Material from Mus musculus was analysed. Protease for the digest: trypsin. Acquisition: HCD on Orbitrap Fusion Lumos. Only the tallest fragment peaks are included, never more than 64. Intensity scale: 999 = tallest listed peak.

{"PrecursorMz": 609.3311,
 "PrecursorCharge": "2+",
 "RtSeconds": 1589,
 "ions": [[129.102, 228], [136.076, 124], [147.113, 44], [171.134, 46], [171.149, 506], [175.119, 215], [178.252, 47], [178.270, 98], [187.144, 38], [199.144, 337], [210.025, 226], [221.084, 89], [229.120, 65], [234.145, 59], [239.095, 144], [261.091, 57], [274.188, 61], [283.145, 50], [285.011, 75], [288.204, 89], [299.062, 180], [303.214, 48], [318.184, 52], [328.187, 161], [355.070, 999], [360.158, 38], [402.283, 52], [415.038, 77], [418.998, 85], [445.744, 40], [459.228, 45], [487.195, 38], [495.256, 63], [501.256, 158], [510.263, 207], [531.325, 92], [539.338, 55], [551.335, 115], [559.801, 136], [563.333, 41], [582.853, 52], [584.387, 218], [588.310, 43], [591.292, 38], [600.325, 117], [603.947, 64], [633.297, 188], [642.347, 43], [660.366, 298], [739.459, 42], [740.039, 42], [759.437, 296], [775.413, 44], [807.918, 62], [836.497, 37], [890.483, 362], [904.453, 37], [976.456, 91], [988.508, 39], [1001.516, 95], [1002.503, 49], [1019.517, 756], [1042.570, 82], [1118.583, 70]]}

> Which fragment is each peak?
175.119 y1, 274.188 y2, 402.283 y3, 531.325 y4, 660.366 y5, 759.437 y6, 890.483 y7, 445.744 y7 2+, 1019.517 y8, 510.263 y8 2+, 1118.583 y9, 559.801 y9 2+, 199.144 b2, 328.187 b3, 459.228 b4, 1001.516 y8-H2O, 1002.503 y8-NH3, 501.256 y8-H2O 2+, 171.149 a2, 600.325 precursor-H2O 2+, 229.120 VE internal, 261.091 EM internal, 360.158 VEM internal

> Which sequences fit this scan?
VVEMVEEKVR [very strong, 99%]

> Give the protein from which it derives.
La-related protein 1 (Larp1, Q6ZQ58), residues 441 to 450.

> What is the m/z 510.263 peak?
The ion at m/z 510.263 is y8 2+, corresponding to the last 8 residues (EMVEEKVR), charge 2+.

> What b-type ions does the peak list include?
b2, b3 and b4.

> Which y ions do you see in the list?
y1, y2, y3, y4, y5, y6, y7, y8 and y9.